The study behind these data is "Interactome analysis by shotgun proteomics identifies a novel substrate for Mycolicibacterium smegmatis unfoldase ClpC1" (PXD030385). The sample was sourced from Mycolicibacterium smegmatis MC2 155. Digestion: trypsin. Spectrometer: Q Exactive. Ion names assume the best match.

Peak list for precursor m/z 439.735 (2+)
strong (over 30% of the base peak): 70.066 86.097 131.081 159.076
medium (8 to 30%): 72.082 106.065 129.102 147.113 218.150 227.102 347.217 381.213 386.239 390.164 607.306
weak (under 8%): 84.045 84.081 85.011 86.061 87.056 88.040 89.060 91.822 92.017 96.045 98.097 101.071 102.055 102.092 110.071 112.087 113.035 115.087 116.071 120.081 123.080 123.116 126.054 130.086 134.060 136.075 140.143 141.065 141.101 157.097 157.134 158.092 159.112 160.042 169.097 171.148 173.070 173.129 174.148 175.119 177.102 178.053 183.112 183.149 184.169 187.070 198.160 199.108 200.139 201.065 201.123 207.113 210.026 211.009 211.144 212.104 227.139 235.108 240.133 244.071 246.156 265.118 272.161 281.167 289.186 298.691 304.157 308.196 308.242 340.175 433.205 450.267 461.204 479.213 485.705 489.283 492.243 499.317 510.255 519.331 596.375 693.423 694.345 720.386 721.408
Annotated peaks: 147.113 = y1 +K, 218.150 = y2 +A, 381.213 = y3 +Y, 510.255 = y4 +E, 607.306 = y5 +P, 304.157 = y5++, 720.386 = y6 +L, 159.076 = b2 +SA, 272.161 = b3 +L, 129.102 = y1-H2O, 130.086 = y1-NH3, 200.139 = y2-H2O, 201.123 = y2-NH3, 492.243 = y4-H2O, 141.065 = b2-H2O, 131.081 = a2, 183.149 = int LP-CO, 199.108 = int PE-CO, 207.113 = int YA-CO, 211.144 = int LP, 227.102 = int PE, 235.108 = int YA, 390.164 = int PEY, 461.204 = int PEYA, 70.066 = imm. P, 84.045 = imm. E-H2O, 84.081 = imm. K-NH3, 86.097 = imm. L/I, 102.055 = imm. E, 136.075 = imm. Y
Putative peptide: SALPEYAK, 99%
Calculated monoisotopic mass: 877.4545 Da | Bonds covered: 6 of 7 | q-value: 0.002 | From protein: Alkyl hydroperoxide reductase AhpD (ahpD, Q50441) | Residues: 8-15 | Organism: Mycolicibacterium smegmatis | Observed mass: 877.455 Da | Residues the ladder does not order: S1-A2